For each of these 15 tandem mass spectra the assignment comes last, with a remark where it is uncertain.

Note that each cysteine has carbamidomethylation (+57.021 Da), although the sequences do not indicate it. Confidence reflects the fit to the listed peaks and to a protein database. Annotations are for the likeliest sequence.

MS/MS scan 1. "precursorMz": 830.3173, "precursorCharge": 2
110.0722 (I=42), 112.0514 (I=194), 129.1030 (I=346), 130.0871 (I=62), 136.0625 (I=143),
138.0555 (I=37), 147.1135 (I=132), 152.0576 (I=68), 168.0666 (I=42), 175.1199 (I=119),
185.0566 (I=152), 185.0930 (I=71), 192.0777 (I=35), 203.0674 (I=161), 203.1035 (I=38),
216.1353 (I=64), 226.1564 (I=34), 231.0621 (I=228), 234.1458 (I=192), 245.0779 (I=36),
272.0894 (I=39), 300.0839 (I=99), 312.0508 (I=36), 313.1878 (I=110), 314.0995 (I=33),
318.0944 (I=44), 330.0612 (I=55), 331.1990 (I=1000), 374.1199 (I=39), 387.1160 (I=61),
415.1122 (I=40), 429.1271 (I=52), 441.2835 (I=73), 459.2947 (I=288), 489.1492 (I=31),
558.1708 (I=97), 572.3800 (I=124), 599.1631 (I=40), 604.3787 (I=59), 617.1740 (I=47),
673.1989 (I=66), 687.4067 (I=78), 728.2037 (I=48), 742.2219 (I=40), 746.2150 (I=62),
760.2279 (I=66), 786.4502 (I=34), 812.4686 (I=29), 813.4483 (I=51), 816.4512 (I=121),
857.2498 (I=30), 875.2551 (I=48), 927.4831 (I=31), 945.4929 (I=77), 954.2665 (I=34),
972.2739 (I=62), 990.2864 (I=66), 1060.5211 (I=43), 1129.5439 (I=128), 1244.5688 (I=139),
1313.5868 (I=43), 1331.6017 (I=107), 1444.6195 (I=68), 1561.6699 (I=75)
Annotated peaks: 147.1135 -> y(1) +K; 234.1458 -> y(2) +S; 331.1990 -> y(3) +P; 459.2947 -> y(4) +K; 572.3800 -> y(5) +I; 687.4067 -> y(6) +D; 816.4512 -> y(7) +E; 945.4929 -> y(8) +E; 1060.5211 -> y(9) +D; 231.0621 -> b(2) +DD; 318.0944 -> b(3) +S; 129.1030 -> y(1)-H2O; 130.0871 -> y(1)-NH3; 216.1353 -> y(2)-H2O; 313.1878 -> y(3)-H2O; 441.2835 -> y(4)-H2O; 927.4831 -> y(8)-H2O; 1129.5439 -> y(10)-H3PO4; 1244.5688 -> y(11)-H3PO4; 1331.6017 -> y(12)-H3PO4; 300.0839 -> b(3)-H2O; 415.1122 -> b(4)-H2O; 617.1740 -> b(6)-H3PO4; 746.2150 -> b(7)-H3PO4; 875.2551 -> b(8)-H3PO4; 990.2864 -> b(9)-H3PO4; 203.0674 -> a(2); 185.0930 -> int(PS); 226.1564 -> int(KP); 245.0779 -> int(DE); 374.1199 -> int(DEE); 489.1492 -> int(DEED)
Peptide: DDSDS(+79.97)DEEDIKPSK [very likely]
Precursor error: +0.2 ppm
Precursor neutral mass: 1658.620 Da
Stretches of unproven order: D4-S5

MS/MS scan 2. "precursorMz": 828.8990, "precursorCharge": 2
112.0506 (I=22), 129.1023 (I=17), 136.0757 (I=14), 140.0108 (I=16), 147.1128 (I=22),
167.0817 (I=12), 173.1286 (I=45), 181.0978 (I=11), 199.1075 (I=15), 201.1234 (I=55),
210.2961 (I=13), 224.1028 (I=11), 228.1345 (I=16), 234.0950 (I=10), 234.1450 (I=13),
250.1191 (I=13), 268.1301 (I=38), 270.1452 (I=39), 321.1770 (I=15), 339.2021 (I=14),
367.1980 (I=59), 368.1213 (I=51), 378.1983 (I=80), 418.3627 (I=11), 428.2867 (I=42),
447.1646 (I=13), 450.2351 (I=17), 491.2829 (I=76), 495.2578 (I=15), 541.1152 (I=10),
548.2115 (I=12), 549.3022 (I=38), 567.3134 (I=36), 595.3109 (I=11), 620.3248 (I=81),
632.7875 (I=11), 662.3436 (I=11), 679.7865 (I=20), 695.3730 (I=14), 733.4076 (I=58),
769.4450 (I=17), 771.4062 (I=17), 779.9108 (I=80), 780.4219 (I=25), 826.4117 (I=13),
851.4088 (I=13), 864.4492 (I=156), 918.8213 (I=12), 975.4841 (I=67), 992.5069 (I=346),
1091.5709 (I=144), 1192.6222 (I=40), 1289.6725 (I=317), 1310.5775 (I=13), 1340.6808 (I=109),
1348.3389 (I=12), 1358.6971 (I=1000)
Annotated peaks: 147.1128 -> y(1) +K; 234.1450 -> y(2) +S; 321.1770 -> y(3) +S; 378.1983 -> y(4) +G; 491.2829 -> y(5) +L; 620.3248 -> y(6) +E; 733.4076 -> y(7) +I; 864.4492 -> y(8) +M; 992.5069 -> y(9) +Q; 1091.5709 -> y(10) +V; 1192.6222 -> y(11) +T; 1289.6725 -> y(12) +P; 201.1234 -> b(2) +SL; 368.1213 -> b(3) +S(+79.97); 129.1023 -> y(1)-H2O; 975.4841 -> y(9)-NH3; 1358.6971 -> y(13)-H3PO4; 270.1452 -> b(3)-H3PO4; 367.1980 -> b(4)-H3PO4; 447.1646 -> b(4)-H2O; 548.2115 -> b(5)-H2O; 567.3134 -> b(6)-H3PO4; 695.3730 -> b(7)-H3PO4; 826.4117 -> b(8)-H3PO4; 173.1286 -> a(2); 779.9108 -> parent-H3PO4++; 181.0978 -> int(PT-H2O); 199.1075 -> int(PT); 228.1345 -> int(VQ)
Peptide: SLS(+79.97)PTVQMIELGSSK [near certain]
Precursor error: -0.4 ppm
Protein match: Integrator complex subunit 12 (A0A913YKG6)
Precursor neutral mass: 1655.783 Da
Stretches of unproven order: S1-L2

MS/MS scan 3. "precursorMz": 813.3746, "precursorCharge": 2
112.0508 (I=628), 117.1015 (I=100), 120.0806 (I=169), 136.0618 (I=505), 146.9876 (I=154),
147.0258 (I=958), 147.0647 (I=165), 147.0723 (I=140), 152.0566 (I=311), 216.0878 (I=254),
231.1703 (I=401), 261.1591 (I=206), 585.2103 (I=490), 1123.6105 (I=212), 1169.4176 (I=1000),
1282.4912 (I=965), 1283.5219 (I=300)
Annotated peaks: 231.1703 -> y(2) +VL; 1169.4176 -> b(10); 585.2103 -> b(10)++; 1282.4912 -> b(11) +I
Peptide: ARTDS(+79.97)DVNDDIIVL [toss-up] or ART(+79.97)DSDVNDDIIVL [long shot]
Precursor neutral mass: 1624.735 Da

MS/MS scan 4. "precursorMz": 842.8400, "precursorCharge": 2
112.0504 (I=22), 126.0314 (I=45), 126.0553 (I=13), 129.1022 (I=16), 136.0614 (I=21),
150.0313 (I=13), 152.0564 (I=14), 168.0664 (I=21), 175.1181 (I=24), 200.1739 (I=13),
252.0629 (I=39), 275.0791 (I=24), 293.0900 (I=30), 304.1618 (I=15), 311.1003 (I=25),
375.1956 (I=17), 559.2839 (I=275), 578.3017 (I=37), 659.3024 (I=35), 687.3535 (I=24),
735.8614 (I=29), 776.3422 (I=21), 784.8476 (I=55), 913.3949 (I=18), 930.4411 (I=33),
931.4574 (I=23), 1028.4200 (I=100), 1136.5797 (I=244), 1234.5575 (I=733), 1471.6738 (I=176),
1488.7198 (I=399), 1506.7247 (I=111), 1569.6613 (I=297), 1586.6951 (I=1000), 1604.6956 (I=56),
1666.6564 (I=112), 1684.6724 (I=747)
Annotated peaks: 175.1181 -> y(1) +R; 304.1618 -> y(2) +E; 375.1956 -> y(3) +A; 559.2839 -> y(5) +PS; 1234.5575 -> y(11); 1569.6613 -> y(14) +GPT(+79.97); 1136.5797 -> y(11)-H3PO4; 659.3024 -> y(12)-H3PO4++; 1471.6738 -> y(14)-H3PO4; 1028.4200 -> b(10)-H3PO4; 1684.6724 -> parent
Peptide: DGPT(+79.97)PPRSGT(+79.97)PSAER [likely] or DGPT(+79.97)PPRS(+79.97)GTPSAER [long shot]
Protein match: UBR-type domain-containing protein (A0A913YR09)
Precursor neutral mass: 1683.665 Da

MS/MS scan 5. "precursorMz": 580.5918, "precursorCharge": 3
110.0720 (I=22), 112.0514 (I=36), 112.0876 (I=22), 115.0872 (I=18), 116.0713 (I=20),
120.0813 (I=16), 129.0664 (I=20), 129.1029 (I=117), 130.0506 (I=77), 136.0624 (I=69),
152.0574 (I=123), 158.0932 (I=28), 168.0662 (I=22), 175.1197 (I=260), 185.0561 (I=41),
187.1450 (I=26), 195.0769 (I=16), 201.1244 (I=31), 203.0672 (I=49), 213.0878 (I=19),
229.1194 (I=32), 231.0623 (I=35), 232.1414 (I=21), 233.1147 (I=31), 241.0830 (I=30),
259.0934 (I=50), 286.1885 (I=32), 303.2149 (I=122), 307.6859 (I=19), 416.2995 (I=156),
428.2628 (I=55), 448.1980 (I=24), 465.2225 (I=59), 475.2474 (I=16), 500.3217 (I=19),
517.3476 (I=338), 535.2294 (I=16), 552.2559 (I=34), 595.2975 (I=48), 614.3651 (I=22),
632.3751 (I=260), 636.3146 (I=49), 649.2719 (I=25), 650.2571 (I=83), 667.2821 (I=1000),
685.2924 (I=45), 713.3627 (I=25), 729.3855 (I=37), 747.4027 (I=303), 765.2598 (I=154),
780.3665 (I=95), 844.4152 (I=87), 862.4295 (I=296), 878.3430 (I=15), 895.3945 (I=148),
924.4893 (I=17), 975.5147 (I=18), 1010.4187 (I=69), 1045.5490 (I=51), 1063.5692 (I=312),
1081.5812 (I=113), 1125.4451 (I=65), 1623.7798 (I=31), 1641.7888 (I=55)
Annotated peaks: 175.1197 -> y(1) +R; 303.2149 -> y(2) +K; 416.2995 -> y(3) +L; 517.3476 -> y(4) +T; 632.3751 -> y(5) +D; 747.4027 -> y(6) +D; 862.4295 -> y(7) +D; 975.5147 -> y(8) +I; 765.2598 -> b(6); 878.3430 -> b(7) +I; 158.0932 -> y(1)-NH3; 286.1885 -> y(2)-NH3; 500.3217 -> y(4)-NH3; 614.3651 -> y(5)-H2O; 307.6859 -> y(5)-H2O++; 729.3855 -> y(6)-H2O; 844.4152 -> y(7)-H2O; 465.2225 -> b(4)-H3PO4; 233.1147 -> b(4)-H3PO4++; 552.2559 -> b(5)-H3PO4; 667.2821 -> b(6)-H3PO4; 780.3665 -> b(7)-H3PO4; 895.3945 -> b(8)-H3PO4; 448.1980 -> b(8)-H3PO4++; 1010.4187 -> b(9)-H3PO4; 1125.4451 -> b(10)-H3PO4; 185.0561 -> int(SD-H2O); 201.1244 -> int(DI-CO); 203.0672 -> int(SD); 229.1194 -> int(DI); 231.0623 -> int(DD); 112.0876 -> imm. R-NH3
Peptide: (-17.03)-QQS(+79.97)RSDIDDDTLKR [very likely] or (-17.03)-QQSRS(+79.97)DIDDDTLKR [long shot]
Precursor error: +0.7 ppm
Precursor neutral mass: 1738.754 Da
Stretches of unproven order: Q1-D6

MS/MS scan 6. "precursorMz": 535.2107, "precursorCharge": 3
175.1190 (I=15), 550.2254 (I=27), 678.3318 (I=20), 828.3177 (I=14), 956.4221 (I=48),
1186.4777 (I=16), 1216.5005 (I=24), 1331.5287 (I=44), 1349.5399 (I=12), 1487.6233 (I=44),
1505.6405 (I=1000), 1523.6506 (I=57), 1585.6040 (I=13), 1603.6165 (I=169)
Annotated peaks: 175.1190 -> y(1) +R; 550.2254 -> b(4); 828.3177 -> b(6) +YD; 678.3318 -> y(5)-H3PO4; 956.4221 -> y(7)-H3PO4; 1186.4777 -> y(9)-H3PO4; 1216.5005 -> b(9)-H3PO4; 1331.5287 -> b(10)-H3PO4; 1603.6165 -> parent
Peptide: YRDDYDRYS(+79.97)DR [very likely]
Precursor error: +0.2 ppm
Protein match: Uncharacterized protein (A0A913XSK5)
Precursor neutral mass: 1602.610 Da
Stretches of unproven order: Y1-D4, Y5-D6, R7-D10

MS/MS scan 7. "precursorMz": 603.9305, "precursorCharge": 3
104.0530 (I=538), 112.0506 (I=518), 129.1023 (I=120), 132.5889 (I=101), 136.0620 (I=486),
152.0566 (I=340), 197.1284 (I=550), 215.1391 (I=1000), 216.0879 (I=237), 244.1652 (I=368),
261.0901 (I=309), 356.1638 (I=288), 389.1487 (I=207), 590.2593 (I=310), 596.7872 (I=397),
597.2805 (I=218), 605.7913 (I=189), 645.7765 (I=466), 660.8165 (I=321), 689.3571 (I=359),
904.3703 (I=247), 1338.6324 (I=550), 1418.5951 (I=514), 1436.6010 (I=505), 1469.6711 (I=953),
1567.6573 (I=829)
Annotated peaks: 244.1652 -> y(2) +PK; 904.3703 -> y(7); 590.2593 -> y(9)++ +FQ; 1436.6010 -> y(11) +EQ; 1567.6573 -> y(12) +M; 129.1023 -> y(1)-H2O; 645.7765 -> y(10)-NH3++; 1338.6324 -> y(11)-H3PO4; 1418.5951 -> y(11)-H2O; 1469.6711 -> y(12)-H3PO4; 356.1638 -> b(3)-H2O; 215.1391 -> a(2); 261.0901 -> int(ME); 389.1487 -> int(MEQ); 104.0530 -> imm. M
Peptide: EIMEQFQDSKYS(+79.97)PK [toss-up] or EIMEQFQDSKY(+79.97)SPK [toss-up] or EIMEQFQDS(+79.97)KYSPK [long shot]
Precursor neutral mass: 1808.770 Da

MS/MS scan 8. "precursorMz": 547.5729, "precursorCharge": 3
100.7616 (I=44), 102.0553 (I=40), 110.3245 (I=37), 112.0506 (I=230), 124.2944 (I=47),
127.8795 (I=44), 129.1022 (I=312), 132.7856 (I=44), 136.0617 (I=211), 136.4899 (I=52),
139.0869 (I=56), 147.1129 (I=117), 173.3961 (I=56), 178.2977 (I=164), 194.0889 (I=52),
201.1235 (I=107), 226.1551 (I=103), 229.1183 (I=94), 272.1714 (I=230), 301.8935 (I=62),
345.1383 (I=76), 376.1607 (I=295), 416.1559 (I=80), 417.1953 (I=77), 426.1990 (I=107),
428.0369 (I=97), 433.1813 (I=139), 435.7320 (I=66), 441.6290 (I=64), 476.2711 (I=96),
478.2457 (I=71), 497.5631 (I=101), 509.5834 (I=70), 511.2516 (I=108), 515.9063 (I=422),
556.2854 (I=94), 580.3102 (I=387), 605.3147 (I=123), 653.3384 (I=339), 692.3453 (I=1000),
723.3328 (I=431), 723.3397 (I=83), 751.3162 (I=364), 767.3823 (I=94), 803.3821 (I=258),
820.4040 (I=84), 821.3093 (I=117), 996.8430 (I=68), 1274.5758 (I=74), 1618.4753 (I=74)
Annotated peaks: 147.1129 -> y(1) +K; 476.2711 -> y(4) +ESI; 605.3147 -> y(5) +E; 692.3453 -> y(6) +S; 820.4040 -> y(7) +Q; 226.1551 -> b(2) +KP; 821.3093 -> b(7); 129.1022 -> y(1)-H2O; 803.3821 -> y(7)-NH3; 511.2516 -> b(5)-H3PO4; 723.3328 -> b(7)-H3PO4; 426.1990 -> b(8)-H3PO4++; 345.1383 -> int(QSE); 102.0553 -> imm. E
Peptide: KPSES(+79.97)PDQSEESIK [likely] or KPS(+79.97)ESPDQSEESIK [long shot]
Precursor neutral mass: 1639.697 Da

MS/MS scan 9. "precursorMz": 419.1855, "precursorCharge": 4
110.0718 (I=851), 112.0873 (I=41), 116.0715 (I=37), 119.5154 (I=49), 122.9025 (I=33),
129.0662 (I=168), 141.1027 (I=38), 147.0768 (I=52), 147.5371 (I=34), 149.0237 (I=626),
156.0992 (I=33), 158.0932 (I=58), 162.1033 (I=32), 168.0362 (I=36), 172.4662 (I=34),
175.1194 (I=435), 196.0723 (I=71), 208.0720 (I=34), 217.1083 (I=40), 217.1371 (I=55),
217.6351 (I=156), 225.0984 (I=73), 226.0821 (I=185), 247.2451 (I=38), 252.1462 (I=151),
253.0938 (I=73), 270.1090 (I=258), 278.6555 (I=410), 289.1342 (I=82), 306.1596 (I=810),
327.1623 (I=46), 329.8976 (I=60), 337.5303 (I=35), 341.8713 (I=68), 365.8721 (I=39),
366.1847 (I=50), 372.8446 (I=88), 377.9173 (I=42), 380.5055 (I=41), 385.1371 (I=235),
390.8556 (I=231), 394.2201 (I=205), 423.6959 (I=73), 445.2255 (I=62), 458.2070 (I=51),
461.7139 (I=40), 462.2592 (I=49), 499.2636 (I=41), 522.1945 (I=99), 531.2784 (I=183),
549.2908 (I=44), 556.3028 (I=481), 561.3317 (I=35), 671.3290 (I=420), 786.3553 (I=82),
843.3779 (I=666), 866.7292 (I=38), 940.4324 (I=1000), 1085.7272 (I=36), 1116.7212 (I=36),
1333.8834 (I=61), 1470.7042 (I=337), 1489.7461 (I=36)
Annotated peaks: 175.1194 -> y(1) +R; 306.1596 -> y(2) +M; 556.3028 -> y(4) +HI; 278.6555 -> y(4)++; 671.3290 -> y(5) +D; 786.3553 -> y(6) +D; 843.3779 -> y(7) +G; 940.4324 -> y(8) +P; 158.0932 -> y(1)-NH3; 289.1342 -> y(2)-NH3; 327.1623 -> y(5)-H2O++; 461.7139 -> y(8)-H2O++; 499.2636 -> b(5)-H3PO4; 225.0984 -> int(DH-CO); 253.0938 -> int(DH); 270.1090 -> int(PGD); 385.1371 -> int(PGDD); 522.1945 -> int(PGDDH); 110.0718 -> imm. H; 112.0873 -> imm. R-NH3
Peptide: SS(+79.97)SVRHPGDDHIMR [toss-up] or S(+79.97)SSVRHPGDDHIMR [long shot] or SSS(+79.97)VRHPGDDHIMR [long shot]
Protein match: non-specific serine/threonine protein kinase (A0A913WT59)
Precursor neutral mass: 1672.713 Da

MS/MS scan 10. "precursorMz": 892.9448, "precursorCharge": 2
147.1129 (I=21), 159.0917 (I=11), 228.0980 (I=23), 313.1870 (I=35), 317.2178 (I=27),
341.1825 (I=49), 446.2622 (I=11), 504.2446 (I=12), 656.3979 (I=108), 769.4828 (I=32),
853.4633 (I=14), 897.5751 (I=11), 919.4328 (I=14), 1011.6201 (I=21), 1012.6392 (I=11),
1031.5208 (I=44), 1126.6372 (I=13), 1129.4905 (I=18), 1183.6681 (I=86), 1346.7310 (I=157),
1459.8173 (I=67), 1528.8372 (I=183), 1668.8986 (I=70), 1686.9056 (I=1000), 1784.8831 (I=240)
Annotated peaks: 147.1129 -> y(1) +K; 317.2178 -> y(3) +GL; 446.2622 -> y(4) +E; 656.3979 -> y(6) +PL; 769.4828 -> y(7) +L; 897.5751 -> y(8) +K; 1011.6201 -> y(9) +N; 1126.6372 -> y(10) +D; 1183.6681 -> y(11) +G; 1346.7310 -> y(12) +Y; 1459.8173 -> y(13) +I; 1129.4905 -> b(10); 1528.8372 -> y(14)-H3PO4; 228.0980 -> b(3)-H3PO4; 341.1825 -> b(4)-H3PO4; 504.2446 -> b(5)-H3PO4; 1031.5208 -> b(10)-H3PO4; 1784.8831 -> parent
Peptide: SAS(+79.97)IYGDNKLPLEGLK [toss-up] or S(+79.97)ASIYGDNKLPLEGLK [toss-up]
Precursor neutral mass: 1783.875 Da

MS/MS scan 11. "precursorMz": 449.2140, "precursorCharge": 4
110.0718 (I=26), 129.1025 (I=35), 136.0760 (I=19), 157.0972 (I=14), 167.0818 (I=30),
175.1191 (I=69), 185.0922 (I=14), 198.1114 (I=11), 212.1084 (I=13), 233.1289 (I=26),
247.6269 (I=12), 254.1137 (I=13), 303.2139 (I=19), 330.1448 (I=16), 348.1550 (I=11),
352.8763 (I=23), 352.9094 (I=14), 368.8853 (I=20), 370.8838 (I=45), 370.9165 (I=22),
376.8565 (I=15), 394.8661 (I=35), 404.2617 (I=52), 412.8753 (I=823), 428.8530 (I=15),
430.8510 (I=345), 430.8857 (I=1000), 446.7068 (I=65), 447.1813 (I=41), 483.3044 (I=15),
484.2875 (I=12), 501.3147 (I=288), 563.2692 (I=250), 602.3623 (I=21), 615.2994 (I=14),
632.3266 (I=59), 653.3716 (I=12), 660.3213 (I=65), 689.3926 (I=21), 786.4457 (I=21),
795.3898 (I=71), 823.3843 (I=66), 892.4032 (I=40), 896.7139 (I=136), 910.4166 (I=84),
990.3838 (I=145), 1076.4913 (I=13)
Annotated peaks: 175.1191 -> y(1) +R; 303.2139 -> y(2) +K; 404.2617 -> y(3) +T; 501.3147 -> y(4) +P; 602.3623 -> y(5) +T; 689.3926 -> y(6) +S; 786.4457 -> y(7) +P; 212.1084 -> b(3)++ +HRE; 247.6269 -> b(4)++ +A; 483.3044 -> y(4)-H2O; 484.2875 -> y(4)-NH3; 563.2692 -> b(5)-H3PO4; 660.3213 -> b(6)-H3PO4; 823.3843 -> b(7)-H3PO4; 910.4166 -> b(8)-H3PO4; 990.3838 -> b(8)-H2O; 330.1448 -> int(PYS-H2O); 348.1550 -> int(PYS); 110.0718 -> imm. H; 136.0760 -> imm. Y
Peptide: HREAS(+79.97)PYSPSTPTKR [very likely] or HREASPYS(+79.97)PSTPTKR [long shot]
Precursor error: +0.6 ppm
Precursor neutral mass: 1792.827 Da
Stretches of unproven order: H1-E3, S5-S8

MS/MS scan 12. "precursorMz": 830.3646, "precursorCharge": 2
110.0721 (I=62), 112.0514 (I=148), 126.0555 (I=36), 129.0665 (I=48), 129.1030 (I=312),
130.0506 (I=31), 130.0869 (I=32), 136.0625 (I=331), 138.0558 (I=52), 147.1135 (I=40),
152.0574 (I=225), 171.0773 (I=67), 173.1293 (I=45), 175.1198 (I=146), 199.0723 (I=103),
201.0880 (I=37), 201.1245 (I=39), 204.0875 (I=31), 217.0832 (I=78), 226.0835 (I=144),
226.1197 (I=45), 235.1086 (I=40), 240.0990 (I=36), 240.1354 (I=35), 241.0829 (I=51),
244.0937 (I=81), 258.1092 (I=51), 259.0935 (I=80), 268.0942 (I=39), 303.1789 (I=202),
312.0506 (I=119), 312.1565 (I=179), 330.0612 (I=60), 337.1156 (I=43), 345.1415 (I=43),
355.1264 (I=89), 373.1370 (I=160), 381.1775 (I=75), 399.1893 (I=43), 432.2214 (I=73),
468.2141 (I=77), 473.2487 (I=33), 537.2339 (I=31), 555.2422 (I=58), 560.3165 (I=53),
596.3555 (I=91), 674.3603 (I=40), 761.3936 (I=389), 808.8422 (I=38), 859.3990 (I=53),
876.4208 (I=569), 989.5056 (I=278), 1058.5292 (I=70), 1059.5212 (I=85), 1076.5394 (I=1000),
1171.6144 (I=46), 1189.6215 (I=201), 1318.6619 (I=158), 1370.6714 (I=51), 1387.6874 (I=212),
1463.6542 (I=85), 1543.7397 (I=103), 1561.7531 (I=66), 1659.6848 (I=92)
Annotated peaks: 175.1198 -> y(1) +R; 303.1789 -> y(2) +Q; 432.2214 -> y(3) +E; 560.3165 -> y(4) +K; 674.3603 -> y(5) +N; 761.3936 -> y(6) +S; 876.4208 -> y(7) +D; 989.5056 -> y(8) +I; 1076.5394 -> y(9) +S; 1189.6215 -> y(10) +L; 1318.6619 -> y(11) +E; 859.3990 -> y(7)-NH3; 1058.5292 -> y(9)-H2O; 1171.6144 -> y(10)-H2O; 1387.6874 -> y(12)-H3PO4; 244.0937 -> b(3)-H3PO4; 373.1370 -> b(4)-H3PO4; 173.1293 -> int(LS-CO); 201.1245 -> int(LS); 240.0990 -> int(EQ-H2O); 258.1092 -> int(EQ)
Peptide: SSS(+79.97)ELSIDSNKEQR [likely] or S(+79.97)SSELSIDSNKEQR [long shot] or SS(+79.97)SELSIDSNKEQR [long shot]
Protein match: ZZ-type domain-containing protein (A0A913X9F1)
Precursor neutral mass: 1658.715 Da

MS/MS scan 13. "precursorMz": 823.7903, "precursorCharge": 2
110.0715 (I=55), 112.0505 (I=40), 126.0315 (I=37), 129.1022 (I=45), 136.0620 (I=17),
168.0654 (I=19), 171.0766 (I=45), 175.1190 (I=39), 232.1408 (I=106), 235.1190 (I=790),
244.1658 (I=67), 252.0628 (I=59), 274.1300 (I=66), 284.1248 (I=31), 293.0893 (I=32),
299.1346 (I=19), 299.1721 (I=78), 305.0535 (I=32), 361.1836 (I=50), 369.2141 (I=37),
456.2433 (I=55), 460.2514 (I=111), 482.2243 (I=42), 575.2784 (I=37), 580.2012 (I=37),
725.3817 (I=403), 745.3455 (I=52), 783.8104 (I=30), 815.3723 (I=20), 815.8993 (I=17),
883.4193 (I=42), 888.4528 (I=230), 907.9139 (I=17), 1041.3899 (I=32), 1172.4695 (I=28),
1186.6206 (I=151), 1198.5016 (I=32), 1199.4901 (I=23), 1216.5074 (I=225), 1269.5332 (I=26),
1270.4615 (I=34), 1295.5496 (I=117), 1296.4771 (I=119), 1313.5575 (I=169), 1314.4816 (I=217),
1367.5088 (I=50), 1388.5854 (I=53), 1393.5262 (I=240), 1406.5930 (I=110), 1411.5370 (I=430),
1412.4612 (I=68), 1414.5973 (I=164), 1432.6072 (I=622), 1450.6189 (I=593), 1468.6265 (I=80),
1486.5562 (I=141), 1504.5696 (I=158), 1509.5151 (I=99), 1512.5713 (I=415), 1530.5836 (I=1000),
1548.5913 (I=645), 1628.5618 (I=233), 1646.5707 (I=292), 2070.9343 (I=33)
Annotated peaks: 175.1190 -> y(1) +R; 232.1408 -> y(2) +G; 361.1836 -> y(3) +E; 460.2514 -> y(4) +V; 575.2784 -> y(5) +D; 1412.4612 -> y(12); 1509.5151 -> y(13) +P; 235.1190 -> b(2) +HP; 745.3455 -> y(7)-H3PO4; 1041.3899 -> y(9)-H3PO4; 1314.4816 -> y(12)-H3PO4; 1411.5370 -> y(13)-H3PO4; 274.1300 -> b(3)-H2O; 1646.5707 -> parent; 110.0715 -> imm. H
Peptide: HPGSES(+79.97)ETS(+79.97)DVEGR [toss-up] or HPGSES(+79.97)ET(+79.97)SDVEGR [long shot] or HPGS(+79.97)ESETS(+79.97)DVEGR [long shot] or HPGS(+79.97)ESET(+79.97)SDVEGR [long shot]
Protein match: Protein HID1 (A0A913XAC9)
Precursor neutral mass: 1645.566 Da

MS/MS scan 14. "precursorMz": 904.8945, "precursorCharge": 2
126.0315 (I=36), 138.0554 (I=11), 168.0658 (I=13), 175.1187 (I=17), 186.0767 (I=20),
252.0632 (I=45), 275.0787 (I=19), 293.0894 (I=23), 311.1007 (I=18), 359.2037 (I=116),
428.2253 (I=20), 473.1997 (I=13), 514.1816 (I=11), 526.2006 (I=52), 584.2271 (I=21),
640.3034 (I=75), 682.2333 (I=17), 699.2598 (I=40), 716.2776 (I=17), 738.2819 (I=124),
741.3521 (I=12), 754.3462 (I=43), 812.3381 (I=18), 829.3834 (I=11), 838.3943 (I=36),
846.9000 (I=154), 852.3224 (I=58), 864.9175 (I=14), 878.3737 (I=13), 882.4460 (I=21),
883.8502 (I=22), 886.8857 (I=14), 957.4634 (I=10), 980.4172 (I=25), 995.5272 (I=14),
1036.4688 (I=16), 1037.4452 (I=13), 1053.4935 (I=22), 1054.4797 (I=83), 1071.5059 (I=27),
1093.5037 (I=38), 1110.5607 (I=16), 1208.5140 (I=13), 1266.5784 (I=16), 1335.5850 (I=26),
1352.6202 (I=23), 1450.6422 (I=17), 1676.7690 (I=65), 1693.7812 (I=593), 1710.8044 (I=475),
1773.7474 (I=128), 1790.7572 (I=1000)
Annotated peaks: 175.1187 -> y(1) +R; 359.2037 -> y(3) +PS; 526.2006 -> y(4) +S(+79.97); 738.2819 -> y(6) +PD; 852.3224 -> y(7) +N; 980.4172 -> y(8) +K; 1093.5037 -> y(9) +L; 1450.6422 -> y(12) +NQD; 473.1997 -> b(4); 716.2776 -> b(6) +QD; 957.4634 -> b(8) +LK; 1071.5059 -> b(9) +N; 428.2253 -> y(4)-H3PO4; 640.3034 -> y(6)-H3PO4; 754.3462 -> y(7)-H3PO4; 882.4460 -> y(8)-H3PO4; 995.5272 -> y(9)-H3PO4; 1110.5607 -> y(10)-H3PO4; 741.3521 -> y(13)-H3PO4++; 584.2271 -> b(5)-NH3; 699.2598 -> b(6)-NH3; 812.3381 -> b(7)-NH3; 1053.4935 -> b(9)-H2O; 1054.4797 -> b(9)-NH3; 1352.6202 -> b(12)-H3PO4
Peptide: QTENQDLKNPDS(+79.97)PSR [near certain]
Precursor error: +0.4 ppm
Protein match: Fibronectin type-III domain-containing protein (A0A913XRQ8)
Precursor neutral mass: 1807.774 Da
Stretches of unproven order: Q1-E3, Q5-D6, P10-D11, P13-S14

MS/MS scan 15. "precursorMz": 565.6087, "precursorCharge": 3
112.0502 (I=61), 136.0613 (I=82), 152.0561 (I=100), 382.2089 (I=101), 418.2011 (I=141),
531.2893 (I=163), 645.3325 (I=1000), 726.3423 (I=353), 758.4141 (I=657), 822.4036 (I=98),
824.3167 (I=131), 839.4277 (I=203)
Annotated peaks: 418.2011 -> y(3) +ENR; 531.2893 -> y(4) +L; 645.3325 -> y(5) +N; 758.4141 -> y(6) +I; 824.3167 -> b(7); 382.2089 -> b(4)-H3PO4; 726.3423 -> b(7)-H3PO4; 839.4277 -> b(8)-H3PO4
Peptide: LS(+79.97)QASEQIINLENR [likely] or LSQAS(+79.97)EQIINLENR [long shot]
Protein match: Uncharacterized protein (A0A913WWE5)
Precursor neutral mass: 1693.804 Da

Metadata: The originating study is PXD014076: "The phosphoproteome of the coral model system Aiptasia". The sample is from Exaiptasia diaphana. Urea lysis, FASP trypsin/Lys-C digestion, high pH reversed-phase fractionation, TiO2 phosphopeptide enrichment, nanoLC on C18 with Q Exactive HF (DDA) or Orbitrap Fusion Lumos (DIA). The proteins had been digested by trypsin. Where isotope peaks gave a fragment's charge, it was converted to its singly charged m/z.